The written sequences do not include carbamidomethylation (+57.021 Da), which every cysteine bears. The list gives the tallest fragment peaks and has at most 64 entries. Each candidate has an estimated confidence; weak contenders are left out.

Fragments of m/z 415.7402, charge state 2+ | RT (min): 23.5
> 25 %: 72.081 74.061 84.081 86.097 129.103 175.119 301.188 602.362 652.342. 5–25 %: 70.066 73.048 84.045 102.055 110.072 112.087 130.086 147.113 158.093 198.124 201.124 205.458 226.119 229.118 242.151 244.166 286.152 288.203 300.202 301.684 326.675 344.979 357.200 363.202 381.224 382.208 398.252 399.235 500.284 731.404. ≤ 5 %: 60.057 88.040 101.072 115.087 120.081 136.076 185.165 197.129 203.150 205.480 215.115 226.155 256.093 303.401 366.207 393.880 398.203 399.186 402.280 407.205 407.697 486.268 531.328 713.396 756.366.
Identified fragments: 175.12 y1+, 72.08 Imm-V, 602.36 y5+, 84.08 Imm-K-NH3, 201.12 a2+, 229.12 b2+, 84.05 Imm-E-H2O, 731.40 y6+, 158.09 y1-NH3+, 102.06 Imm-E, 301.68 y5++, 112.09 Imm-R-NH3, 357.20 y6-H2O++, 366.21 y6++, 402.28 y3+, 531.33 y4+, 713.40 y6-H2O+
Candidate sequences: {"VEAEVKR": 0.95}
Molecular formula: C35H63N11O12
Calculated monoisotopic mass: 829.4658 Da
Error: +0.1 ppm
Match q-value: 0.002
Protein: Structural maintenance of chromosomes protein 4 (SMC4, Q9NTJ3)
Residues: 880-886
Protein's organism: Homo sapiens

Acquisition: The specimen is from Homo sapiens. Recorded for this sample: material: anti-Flag immunoprecipitate from whole-cell lysate; extract: Flag affinity pull-down, SDS-PAGE gel bands. Proteolysis: trypsin. The fragmentation method was HCD, and the measurements were made on Q Exactive HF.